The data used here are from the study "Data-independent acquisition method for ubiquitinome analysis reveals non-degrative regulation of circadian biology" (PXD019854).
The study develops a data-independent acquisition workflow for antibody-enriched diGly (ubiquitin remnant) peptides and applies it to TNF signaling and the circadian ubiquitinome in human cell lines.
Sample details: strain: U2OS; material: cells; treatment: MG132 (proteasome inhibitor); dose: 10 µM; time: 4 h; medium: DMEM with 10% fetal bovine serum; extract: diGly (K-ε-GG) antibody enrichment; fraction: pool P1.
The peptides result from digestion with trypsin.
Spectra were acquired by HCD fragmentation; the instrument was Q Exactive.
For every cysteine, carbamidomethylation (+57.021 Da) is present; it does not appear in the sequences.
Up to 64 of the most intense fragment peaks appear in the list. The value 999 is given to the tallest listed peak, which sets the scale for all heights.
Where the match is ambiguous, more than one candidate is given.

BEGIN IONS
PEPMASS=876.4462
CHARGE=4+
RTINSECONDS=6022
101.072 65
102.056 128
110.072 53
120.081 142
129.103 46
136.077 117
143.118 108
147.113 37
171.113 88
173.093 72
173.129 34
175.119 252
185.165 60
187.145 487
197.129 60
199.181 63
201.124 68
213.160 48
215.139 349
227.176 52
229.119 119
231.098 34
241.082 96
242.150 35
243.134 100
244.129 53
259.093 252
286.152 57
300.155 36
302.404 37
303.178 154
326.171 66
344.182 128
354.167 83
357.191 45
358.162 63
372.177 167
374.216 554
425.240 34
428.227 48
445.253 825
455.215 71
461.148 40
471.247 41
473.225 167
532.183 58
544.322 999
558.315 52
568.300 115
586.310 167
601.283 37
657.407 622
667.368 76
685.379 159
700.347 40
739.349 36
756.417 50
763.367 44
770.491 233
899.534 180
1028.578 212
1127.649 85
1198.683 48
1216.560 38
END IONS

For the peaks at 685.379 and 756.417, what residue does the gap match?
gap=71.038; residue=alanine (A); residue mass=71.037

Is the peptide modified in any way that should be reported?
Yes. Modification list: a diglycine remnant of ubiquitin on K14 and oxidation on M15.

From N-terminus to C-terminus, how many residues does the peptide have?
A total of 31 residues.

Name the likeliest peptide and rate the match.
TLEELVACDNAAQK(gg)M(ox)QTVTAAVEELLVAAQR, probability 99%

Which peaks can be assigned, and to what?
544.322 (y5) | 445.253 (y4) | 657.407 (y6) | 374.216 (y3) | 187.145 (a2) | 215.139 (b2) | 259.093 (internal-EE) | 175.119 (y1) | 770.491 (y7) | 1028.578 (y9) | 899.534 (y8) | 372.177 (internal-LEE) | 586.310 (b5) | 473.225 (b4) | 685.379 (b6) | 303.178 (y2) | 102.056 (E immonium) | 344.182 (b3) | 229.119 (internal-VE) | 568.300 (b5-H2O) | 143.118 (internal-VA-CO) | 243.134 (internal-LE) | 241.082 (internal-EE-H2O) | 171.113 (internal-VA) | 1127.649 (y10) | 354.167 (internal-LEE-H2O) | 667.368 (b6-H2O) | 173.093 (internal-TA) | 455.215 (b4-H2O) | 201.124 (internal-TV) | 326.171 (b3-H2O) | 101.072 (Q immonium) | 199.181 (internal-LL-CO) | 358.162 (internal-VEE) | 197.129 (b2-H2O) | 185.165 (internal-LV-CO) | 286.152 (y2-NH3) | 244.129 (internal-TAA) | 227.176 (internal-LL) | 558.315 (a5) | 756.417 (b7) | 428.227 (y4-NH3) | 1198.683 (y11) | 213.160 (internal-LV) | 357.191 (y3-NH3) | 471.247 (internal-EELV) | 461.148 (internal-ACDN) | 1216.560 (b11) | 300.155 (internal-AVE) | 242.150 (internal-AAV) | 173.129 (internal-TV-CO) | 231.098 (internal-EE-CO)